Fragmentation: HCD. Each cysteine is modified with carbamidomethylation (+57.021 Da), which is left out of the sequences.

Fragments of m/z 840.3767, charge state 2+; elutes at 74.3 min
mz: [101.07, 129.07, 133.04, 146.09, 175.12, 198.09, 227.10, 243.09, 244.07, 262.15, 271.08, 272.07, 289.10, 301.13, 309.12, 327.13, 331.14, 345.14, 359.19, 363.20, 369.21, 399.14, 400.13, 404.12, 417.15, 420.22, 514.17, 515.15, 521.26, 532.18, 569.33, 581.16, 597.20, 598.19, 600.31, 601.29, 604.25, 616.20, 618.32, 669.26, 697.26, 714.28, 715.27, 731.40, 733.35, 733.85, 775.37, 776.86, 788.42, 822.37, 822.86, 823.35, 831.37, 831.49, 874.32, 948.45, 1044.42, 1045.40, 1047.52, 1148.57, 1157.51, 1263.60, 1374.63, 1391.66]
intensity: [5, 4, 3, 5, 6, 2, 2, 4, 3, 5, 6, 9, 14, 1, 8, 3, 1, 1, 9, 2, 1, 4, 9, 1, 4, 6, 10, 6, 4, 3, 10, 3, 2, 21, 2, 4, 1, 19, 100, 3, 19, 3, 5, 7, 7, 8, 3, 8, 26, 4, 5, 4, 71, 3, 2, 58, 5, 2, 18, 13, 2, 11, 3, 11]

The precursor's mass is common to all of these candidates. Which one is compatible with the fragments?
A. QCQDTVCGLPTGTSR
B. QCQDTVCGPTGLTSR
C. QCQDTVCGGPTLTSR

Candidate A. Ion types: b and y; matched: 16 for A, 13 for B and 13 for C.

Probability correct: 0.99
Fragment ions:
101.07  a1
133.04  imm C(cam)
175.12  y1
262.15  y2
271.08  b2-H2O
272.07  b2-NH3
289.10  b2
327.13  QDT-H2O internal
331.14  CGL internal
345.14  QDT internal
363.20  y3
369.21  GLPT internal
399.14  b3-H2O
400.13  b3-NH3
404.12  CQD internal
417.15  b3
420.22  y4
514.17  b4-H2O
515.15  b4-NH3
521.26  y5
532.18  b4
600.31  y6-H2O
601.29  y6-NH3
616.20  b5-NH3
618.32  y6
714.28  b6-H2O
715.27  b6-NH3
731.40  y7
788.42  y8
831.37  precursor-H2O++
874.32  b7-H2O
948.45  y9
1044.42  b9-H2O
1045.40  b9-NH3
1047.52  y10
1148.57  y11
1263.60  y12
1374.63  y13-NH3
1391.66  y13